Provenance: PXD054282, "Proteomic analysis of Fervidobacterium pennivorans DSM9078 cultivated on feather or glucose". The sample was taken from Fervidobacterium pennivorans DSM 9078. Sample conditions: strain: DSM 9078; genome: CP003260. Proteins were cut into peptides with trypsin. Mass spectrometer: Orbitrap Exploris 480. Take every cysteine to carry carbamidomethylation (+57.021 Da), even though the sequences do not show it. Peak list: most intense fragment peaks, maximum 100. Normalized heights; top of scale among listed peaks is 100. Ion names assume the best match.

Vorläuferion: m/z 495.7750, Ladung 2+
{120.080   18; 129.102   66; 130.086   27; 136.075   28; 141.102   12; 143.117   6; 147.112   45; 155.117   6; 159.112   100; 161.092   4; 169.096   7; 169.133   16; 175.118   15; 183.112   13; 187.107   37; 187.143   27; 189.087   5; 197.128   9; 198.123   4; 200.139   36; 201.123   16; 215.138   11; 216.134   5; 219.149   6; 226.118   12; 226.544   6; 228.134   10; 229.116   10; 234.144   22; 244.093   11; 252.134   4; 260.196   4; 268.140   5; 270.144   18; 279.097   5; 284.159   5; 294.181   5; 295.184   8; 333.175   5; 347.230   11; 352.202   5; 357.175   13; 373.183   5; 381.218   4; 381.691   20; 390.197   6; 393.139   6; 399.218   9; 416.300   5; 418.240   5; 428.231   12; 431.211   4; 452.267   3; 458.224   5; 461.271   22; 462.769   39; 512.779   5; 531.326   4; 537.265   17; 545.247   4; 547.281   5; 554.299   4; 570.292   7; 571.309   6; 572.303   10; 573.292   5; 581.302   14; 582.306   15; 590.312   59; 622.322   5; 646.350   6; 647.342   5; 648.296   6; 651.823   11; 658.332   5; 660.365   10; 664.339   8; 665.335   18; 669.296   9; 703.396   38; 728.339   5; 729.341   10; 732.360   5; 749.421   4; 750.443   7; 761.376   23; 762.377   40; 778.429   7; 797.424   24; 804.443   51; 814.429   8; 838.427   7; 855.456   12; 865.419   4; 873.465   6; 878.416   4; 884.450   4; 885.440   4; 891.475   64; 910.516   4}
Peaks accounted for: 147.112 -> y(1) +K; 234.144 -> y(2) +S; 347.230 -> y(3) +L; 461.271 -> y(4) +N; 590.312 -> y(5) +E; 703.396 -> y(6) +I; 352.202 -> y(6)²⁺; 804.443 -> y(7) +T; 891.475 -> y(8) +S; 187.107 -> b(2) +VS; 129.102 -> y(1)-H2O; 130.086 -> y(1)-NH3; 216.134 -> y(2)-H2O; 572.303 -> y(5)-H2O; 873.465 -> y(8)-H2O; 169.096 -> b(2)-H2O; 270.144 -> b(3)-H2O; 159.112 -> a(2); 357.175 -> int(IEN); 431.211 -> int(STIE); 458.224 -> int(TIEN)
Possible sequences:
1. VSTIENLSK [firm, 99%]
Modifications: none
Formula: C42H75N11O16
Monoisotopic mass: 989.5393 Da
Precursor mass error: -3.9 ppm
Bond coverage: 8 of 8
From protein: Methyl-accepting chemotaxis protein (Ferpe_0173, H9U9Y1)
Location: 121-129
Taxon: Fervidobacterium pennivorans
Residues whose order the peaks leave open: none
Probably co-isolated: IDPQFGGEK (2+), giving 229.116 -> b(2); 333.175 -> y(3); 390.197 -> y(4); 537.265 -> y(5); 762.377 -> y(7)